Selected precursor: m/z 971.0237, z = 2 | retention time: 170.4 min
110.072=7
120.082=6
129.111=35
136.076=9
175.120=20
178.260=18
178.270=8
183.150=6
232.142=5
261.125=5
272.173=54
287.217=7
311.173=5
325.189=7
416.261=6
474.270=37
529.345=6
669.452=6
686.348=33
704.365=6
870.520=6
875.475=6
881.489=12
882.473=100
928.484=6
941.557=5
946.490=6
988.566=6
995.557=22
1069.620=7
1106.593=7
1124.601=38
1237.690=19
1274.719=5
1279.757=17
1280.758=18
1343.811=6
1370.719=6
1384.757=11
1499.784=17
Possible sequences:
* IAGTVDFIEIPVPN[+0.9840]AVER 98%
Modified residues: deamidation on N14
Molecular formula: C88H141N21O28
Calculated monoisotopic mass: 1940.0255 Da
Precursor error: +3.8 ppm
Explained intensity: 55%
Bond coverage: 9 of 17
Protein's organism: Rhizobium etli
Annotation: 120.082 immonium F, 175.120 y1, 325.189 b4-H2O, 474.270 y4, 686.348 y6, 704.365 b7, 882.473 y8, 928.484 b9-H2O, 946.490 b9, 995.557 y9, 1106.593 y10-H2O, 1124.601 y10, 1237.690 y11, 1384.757 y12, 1499.784 y13

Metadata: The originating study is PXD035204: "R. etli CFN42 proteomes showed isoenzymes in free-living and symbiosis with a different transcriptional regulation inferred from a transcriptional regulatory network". Source organism: Rhizobium etli CFN 42. Experimental condition: strain: CFN42; material: bacteroids from root nodules; setting: symbiosis with Phaseolus vulgaris; time: 18 days post-inoculation. The digestion used trypsin. Acquired on LTQ with HCD.